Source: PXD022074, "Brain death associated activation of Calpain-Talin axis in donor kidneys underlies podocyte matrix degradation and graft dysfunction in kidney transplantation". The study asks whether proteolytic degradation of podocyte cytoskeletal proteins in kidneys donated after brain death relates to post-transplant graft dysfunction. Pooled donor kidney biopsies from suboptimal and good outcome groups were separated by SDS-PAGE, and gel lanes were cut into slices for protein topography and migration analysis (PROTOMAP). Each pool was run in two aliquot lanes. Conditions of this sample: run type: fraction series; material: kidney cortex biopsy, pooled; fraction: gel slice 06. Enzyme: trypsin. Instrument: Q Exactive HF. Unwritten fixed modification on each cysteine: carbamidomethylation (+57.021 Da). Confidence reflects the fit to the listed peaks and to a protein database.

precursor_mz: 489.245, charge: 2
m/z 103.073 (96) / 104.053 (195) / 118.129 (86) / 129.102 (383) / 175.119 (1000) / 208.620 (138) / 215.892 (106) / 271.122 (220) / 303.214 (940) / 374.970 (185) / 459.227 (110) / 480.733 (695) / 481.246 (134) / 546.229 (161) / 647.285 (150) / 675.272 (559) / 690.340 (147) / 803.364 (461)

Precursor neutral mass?
Result 976.475 Da; calc: (m/z − 1.00728) × 2.

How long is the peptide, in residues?
A total of 7 residues.

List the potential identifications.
{"MREEEKR": "confident, 98%"}

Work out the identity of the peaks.
104.053 (immonium M), 175.119 (y1), 271.122 (b2-NH3), 303.214 (y2), 480.733 (precursor-NH3++), 546.229 (b4), 675.272 (b5), 690.340 (y5), 803.364 (b6)